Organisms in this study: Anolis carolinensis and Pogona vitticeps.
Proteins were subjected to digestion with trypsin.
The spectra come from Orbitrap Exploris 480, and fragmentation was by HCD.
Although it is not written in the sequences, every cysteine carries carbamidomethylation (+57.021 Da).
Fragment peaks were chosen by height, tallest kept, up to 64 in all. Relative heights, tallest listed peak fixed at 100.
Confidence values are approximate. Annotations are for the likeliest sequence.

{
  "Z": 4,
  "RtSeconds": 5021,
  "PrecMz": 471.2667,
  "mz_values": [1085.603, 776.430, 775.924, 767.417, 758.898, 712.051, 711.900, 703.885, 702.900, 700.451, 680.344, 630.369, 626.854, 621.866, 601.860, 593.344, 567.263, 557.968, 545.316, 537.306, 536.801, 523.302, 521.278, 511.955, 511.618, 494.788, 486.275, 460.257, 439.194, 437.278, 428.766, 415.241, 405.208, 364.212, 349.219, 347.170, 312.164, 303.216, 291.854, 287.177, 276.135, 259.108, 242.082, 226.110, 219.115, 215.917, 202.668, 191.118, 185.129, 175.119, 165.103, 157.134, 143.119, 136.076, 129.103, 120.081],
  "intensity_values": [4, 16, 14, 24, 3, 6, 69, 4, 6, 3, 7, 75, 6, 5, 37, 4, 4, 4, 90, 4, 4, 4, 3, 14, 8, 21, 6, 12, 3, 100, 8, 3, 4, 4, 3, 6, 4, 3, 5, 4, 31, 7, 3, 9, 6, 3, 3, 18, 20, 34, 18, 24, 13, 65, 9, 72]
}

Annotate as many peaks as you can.
175.12 y(1) +R, 303.22 y(2) +K, 437.28 y(7)++, 291.85 y(7)+++, 494.79 y(8)++ +D, 545.32 y(9)++ +T, 601.86 y(10)++ +I, 630.37 y(11)++ +G, 711.90 y(12)++ +Y, 775.92 y(13)++ +Q, 185.13 b(2) +IA, 460.26 b(4) +FQ, 680.34 b(6) +YG, 428.77 y(7)-NH3++, 486.28 y(8)-NH3++, 536.80 y(9)-NH3++, 593.34 y(10)-NH3++, 702.90 y(12)-H2O++, 767.42 y(13)-NH3++, 157.13 a(2), 191.12 internal AF-CO, 219.12 internal AF, 276.14 internal FQ, 347.17 internal AFQ, 120.08 immonium F, 136.08 immonium Y, 537.31 y(9)-NH3++ M+1, 776.43 y(13)++ M+1

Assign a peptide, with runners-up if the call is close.
IAFQYGITDLRGMLKR
Est. probability: 99%
Runners-up: nothing close

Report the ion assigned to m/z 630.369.
mz=630.369; ion=y(11)++; description=the last 11 residues (GITDLRGMLKR), charge 2+